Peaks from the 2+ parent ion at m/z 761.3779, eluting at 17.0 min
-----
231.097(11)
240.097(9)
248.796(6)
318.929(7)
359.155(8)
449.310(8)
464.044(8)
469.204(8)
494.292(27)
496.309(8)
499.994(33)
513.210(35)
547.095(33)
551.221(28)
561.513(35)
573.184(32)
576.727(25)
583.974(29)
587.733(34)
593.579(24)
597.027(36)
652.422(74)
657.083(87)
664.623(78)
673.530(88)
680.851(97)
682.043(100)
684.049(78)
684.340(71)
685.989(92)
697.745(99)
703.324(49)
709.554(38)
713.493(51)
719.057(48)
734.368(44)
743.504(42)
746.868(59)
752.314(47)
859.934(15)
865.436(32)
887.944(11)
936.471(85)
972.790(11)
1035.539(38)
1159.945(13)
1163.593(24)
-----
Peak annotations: b2 at 231.097, b3 at 359.155, b4-18 at 469.204, y9 at 865.436, y10 at 936.471, y11 at 1035.539, y12 at 1163.593
Plausible peptides:
1. TEQQVAASSTLGSSR: 90%
Calculated mass: 1520.7431 Da
Share of listed intensity explained: 11%
Cleavages seen: 5 of 14
Protein match: Vacuolar ATP synthase subunit E (SS50377_14869, V6LL66)
Observed mass: 1520.741 Da
Order not fixed by the main ion series: T1-E2, A7-R15

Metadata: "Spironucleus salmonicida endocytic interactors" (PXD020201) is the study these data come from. Species: Spironucleus salmonicida. Sample conditions: extract: native anti-HA co-immunoprecipitation eluate. The protein sample was treated with trypsin for digestion. Analysis was carried out on Orbitrap Fusion Lumos.